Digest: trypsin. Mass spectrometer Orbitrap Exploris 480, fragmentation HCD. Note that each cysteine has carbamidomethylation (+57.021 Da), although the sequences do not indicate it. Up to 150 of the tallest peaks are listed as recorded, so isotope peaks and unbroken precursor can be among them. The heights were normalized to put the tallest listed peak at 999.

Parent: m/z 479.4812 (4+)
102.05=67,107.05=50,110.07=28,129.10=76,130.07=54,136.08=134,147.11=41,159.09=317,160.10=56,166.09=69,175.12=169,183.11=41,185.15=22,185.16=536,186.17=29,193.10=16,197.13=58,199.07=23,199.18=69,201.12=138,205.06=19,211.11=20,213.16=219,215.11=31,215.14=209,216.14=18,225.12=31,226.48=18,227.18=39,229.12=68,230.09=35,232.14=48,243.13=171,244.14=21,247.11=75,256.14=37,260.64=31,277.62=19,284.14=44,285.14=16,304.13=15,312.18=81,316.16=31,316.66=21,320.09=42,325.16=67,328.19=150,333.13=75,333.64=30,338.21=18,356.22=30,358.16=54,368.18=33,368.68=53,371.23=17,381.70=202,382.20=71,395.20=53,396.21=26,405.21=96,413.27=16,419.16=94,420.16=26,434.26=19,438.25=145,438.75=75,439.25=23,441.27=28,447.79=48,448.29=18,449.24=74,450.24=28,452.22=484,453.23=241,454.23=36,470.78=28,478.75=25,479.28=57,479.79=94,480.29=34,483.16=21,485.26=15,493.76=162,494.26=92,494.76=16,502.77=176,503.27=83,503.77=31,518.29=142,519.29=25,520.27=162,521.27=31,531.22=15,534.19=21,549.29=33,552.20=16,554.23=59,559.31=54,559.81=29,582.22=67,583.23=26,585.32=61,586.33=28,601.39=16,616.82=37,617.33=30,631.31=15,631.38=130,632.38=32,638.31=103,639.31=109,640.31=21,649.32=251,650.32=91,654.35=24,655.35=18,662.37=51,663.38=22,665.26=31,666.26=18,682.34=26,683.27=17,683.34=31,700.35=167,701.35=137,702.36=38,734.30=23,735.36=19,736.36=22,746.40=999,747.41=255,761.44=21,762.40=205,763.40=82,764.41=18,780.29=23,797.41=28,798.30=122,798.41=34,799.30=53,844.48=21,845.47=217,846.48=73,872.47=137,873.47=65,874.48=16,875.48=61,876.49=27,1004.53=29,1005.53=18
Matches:
1. VM(+15.99)GDYTDIEIIEAHHR (99%)
Elemental formula: C82H127N23O28S
Error: +0.8 ppm
Matched intensity: 34%
Backbone bonds with an ion: 14 of 15
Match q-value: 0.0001
Neutral mass: 1913.896 Da
What each peak is: 649.32 -> y5, 762.40 -> y6, 381.70 -> y6(2+), 502.77 -> y8(2+), 175.12 -> y1, 520.27 -> y4, 493.76 -> y8-H2O(2+), 438.25 -> y7(2+), 136.08 -> imm(Y), 798.30 -> b7, 419.16 -> b4, 494.26 -> y8-H2O(2+) 13C, 650.32 -> y5 13C, 503.27 -> y8(2+) 13C, 763.40 -> y6 13C, 312.18 -> y2, 438.75 -> y7(2+) 13C, 247.11 -> b2, 449.24 -> y3, 382.20 -> y6(2+) 13C, 325.16 -> y5(2+), 582.22 -> b5, 102.05 -> imm(E), 875.48 -> y7, 554.23 -> a5, 559.31 -> y9(2+), 358.16 -> internal DIE, 799.30 -> b7 13C, 320.09 -> internal M(+15.99)GD, 183.11 -> b2-CH4SO, 616.82 -> y10(2+), 316.16 -> y5-H2O(2+), 260.64 -> y4(2+), 665.26 -> b6-H2O, 225.12 -> y3(2+), 521.27 -> y4 13C, 503.77 -> y8(2+) 13C2, 617.33 -> y10(2+) 13C, 356.22 -> internal IEI, 1004.53 -> y8, 559.81 -> y9(2+) 13C, 450.24 -> y3 13C, 110.07 -> imm(H), 876.49 -> y7 13C, 420.16 -> b4 13C, 583.23 -> b5 13C, 439.25 -> y7(2+) 13C2, 780.29 -> b7-H2O, 734.30 -> b7-CH4SO, 483.16 -> internal M(+15.99)GDY, 316.66 -> y5-H2O(2+) 13C, 338.21 -> internal IEI-H2O, 764.41 -> y6 13C2, 1005.53 -> y8 13C, 666.26 -> b6-H2O 13C, 683.27 -> b6, 494.76 -> y8-H2O(2+) 13C2, 485.26 -> internal EIIE, 304.13 -> b3, 631.31 -> y5-H2O
Likely interfering peptide: KIEVDDPWGYGR/3 at m/z 478.91, with 232.14 -> y2, 371.23 -> b3, 395.20 -> y3, 452.22 -> y4, 585.32 -> b5, 638.31 -> y5, 700.35 -> b6, 735.36 -> y6, 797.41 -> b7